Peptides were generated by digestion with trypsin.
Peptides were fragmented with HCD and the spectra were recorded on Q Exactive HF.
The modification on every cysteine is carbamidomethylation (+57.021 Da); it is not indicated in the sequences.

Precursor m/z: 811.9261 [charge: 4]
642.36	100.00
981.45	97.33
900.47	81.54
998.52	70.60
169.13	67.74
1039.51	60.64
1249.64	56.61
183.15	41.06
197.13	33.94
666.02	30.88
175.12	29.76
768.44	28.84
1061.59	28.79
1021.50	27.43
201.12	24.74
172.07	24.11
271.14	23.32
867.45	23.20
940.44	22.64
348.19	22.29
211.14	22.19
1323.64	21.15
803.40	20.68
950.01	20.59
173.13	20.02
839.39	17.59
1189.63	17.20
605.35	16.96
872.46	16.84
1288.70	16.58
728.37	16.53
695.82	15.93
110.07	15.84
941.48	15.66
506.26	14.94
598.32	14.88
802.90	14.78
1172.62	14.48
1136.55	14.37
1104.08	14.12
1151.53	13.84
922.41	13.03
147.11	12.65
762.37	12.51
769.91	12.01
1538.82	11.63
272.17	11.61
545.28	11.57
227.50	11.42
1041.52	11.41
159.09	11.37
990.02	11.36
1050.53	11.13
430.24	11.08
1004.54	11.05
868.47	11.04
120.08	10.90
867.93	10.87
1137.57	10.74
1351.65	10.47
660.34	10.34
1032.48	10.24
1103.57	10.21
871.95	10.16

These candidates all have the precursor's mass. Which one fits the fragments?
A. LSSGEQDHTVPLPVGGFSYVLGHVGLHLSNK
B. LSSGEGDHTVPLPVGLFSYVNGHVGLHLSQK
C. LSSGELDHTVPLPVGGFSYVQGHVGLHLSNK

It's C: LSSGELDHTVPLPVGGFSYVQGHVGLHLSNK. Matched ions (b and y): 7 for A, 7 for B and 21 for C.

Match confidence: 0.99
Interpreted peaks: 147.11 = y1, 348.19 = y3, 598.32 = y5, 768.44 = y7, 1061.59 = y10, 1189.63 = y11, 1288.70 = y12, 430.24 = y12^3+, 1538.82 = y14, 769.91 = y14^2+, 871.95 = y16^2+, 900.47 = y17^2+, 950.01 = y18^2+, 998.52 = y19^2+, 666.02 = y19^3+, 201.12 = b2, 839.39 = b8, 940.44 = b9, 1039.51 = b10, 1136.55 = b11, 1249.64 = b12, 1172.62 = y11-NH3, 941.48 = y18-NH3^2+, 990.02 = y19-NH3^2+, 922.41 = b9-H2O, 1021.50 = b10-H2O, 173.13 = a2, 169.13 = VP-CO internal, 183.15 = PL-CO internal, 197.13 = VP internal, 211.14 = PL internal, 545.28 = PVGGFS internal, 110.07 = immonium H, 120.08 = immonium F